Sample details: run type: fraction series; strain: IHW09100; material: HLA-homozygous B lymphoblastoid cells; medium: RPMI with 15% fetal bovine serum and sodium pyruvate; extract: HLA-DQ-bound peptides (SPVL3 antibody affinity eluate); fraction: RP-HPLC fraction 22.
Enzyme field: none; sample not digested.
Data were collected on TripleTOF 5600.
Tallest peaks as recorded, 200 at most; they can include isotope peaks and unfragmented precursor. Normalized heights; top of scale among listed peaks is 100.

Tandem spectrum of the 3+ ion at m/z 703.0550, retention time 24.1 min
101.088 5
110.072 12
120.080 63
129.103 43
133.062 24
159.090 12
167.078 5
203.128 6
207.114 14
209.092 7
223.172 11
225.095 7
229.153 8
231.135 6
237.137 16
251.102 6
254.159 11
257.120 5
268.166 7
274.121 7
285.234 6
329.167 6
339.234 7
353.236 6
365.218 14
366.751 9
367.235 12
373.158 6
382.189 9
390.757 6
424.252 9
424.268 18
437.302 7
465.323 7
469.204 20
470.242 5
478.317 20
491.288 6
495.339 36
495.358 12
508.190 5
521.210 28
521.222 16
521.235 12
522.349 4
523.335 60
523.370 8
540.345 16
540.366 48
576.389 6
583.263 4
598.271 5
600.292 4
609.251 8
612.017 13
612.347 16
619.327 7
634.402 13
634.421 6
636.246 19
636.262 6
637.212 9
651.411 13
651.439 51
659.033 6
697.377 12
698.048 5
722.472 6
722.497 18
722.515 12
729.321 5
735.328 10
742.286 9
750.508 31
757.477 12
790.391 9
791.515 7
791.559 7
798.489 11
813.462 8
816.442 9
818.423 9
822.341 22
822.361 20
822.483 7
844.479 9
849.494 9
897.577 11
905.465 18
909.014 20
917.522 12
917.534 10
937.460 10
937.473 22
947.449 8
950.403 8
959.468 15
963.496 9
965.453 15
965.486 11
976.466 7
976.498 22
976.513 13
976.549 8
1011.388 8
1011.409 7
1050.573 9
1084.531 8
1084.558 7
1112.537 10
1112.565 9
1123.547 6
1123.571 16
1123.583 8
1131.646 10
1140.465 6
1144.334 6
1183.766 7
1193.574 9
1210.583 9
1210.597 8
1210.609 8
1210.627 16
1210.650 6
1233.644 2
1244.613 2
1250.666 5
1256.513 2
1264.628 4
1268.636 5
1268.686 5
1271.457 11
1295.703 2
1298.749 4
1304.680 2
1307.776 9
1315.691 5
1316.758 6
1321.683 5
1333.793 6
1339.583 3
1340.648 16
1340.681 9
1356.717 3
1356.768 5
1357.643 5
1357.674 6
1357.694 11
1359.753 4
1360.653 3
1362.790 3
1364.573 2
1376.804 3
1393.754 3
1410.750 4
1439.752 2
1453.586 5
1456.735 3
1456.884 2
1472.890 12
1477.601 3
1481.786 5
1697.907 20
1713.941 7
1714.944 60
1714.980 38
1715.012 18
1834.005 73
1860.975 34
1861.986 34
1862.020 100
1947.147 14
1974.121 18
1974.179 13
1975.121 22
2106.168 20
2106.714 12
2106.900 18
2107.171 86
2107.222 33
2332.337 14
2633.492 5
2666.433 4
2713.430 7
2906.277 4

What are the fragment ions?
133.062 (y1 +N) | 905.465 (y7) | 976.498 (y8 +A) | 1123.571 (y9 +F) | 1210.597 (y10 +S) | 1357.694 (y11 +F) | 1456.735 (y12 +V) | 254.159 (b2 +RP) | 353.236 (b3 +V) | 424.268 (b4 +A) | 523.335 (b5 +V) | 651.439 (b6 +K) | 750.508 (b7 +V) | 897.577 (b8 +F) | 1131.646 (b10 +SF) | 1316.758 (b12 +AN) | 1472.890 (b13 +R) | 1714.944 (b15 +QN) | 1862.020 (b16 +F) | 959.468 (y8-NH3) | 1193.574 (y10-NH3) | 1340.648 (y11-NH3) | 1439.752 (y12-NH3) | 237.137 (b2-NH3) | 634.402 (b6-NH3) | 366.751 (b7-H2O++) | 367.235 (b7-NH3++) | 1298.749 (b12-H2O) | 1697.907 (b15-NH3) | 849.494 (b15-NH3++) | 495.339 (a5) | 722.515 (a7) | 697.377 (parent-NH3+++) | 2107.171 (parent) | 268.166 (int. PVA) | 470.242 (int. ANRQ) | 120.080 (imm. F)

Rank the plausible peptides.
RPVAVKVFSFANRQNFIN, probability 0.99

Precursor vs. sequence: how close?
That is an error of -2.6 ppm, since the calculated m/z is 703.0568.

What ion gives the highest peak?
The ion observed at m/z 1862.020 is b16. It represents the first 16 residues (RPVAVKVFSFANRQNF), charge 1+.